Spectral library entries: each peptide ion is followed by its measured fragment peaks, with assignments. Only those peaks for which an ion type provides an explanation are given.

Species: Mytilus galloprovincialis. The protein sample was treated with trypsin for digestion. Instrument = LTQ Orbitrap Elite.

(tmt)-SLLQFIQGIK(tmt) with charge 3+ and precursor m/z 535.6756
1. m=101.0708 i=8 immonium Q
2. m=120.0809 i=41 immonium F
3. m=230.1702 i=17 intact tag
4. m=376.2752 i=34 y1
5. m=430.2855 i=46 b2
6. m=543.3702 i=66 b3
7. m=546.3809 i=37 y3
8. m=643.4337 i=15 a4
9. m=657.4136 i=15 y4-NH3
10. m=671.4282 i=100 b4
11. m=674.4398 i=30 y4
12. m=818.4946 i=26 b5
Probability correct: 0.99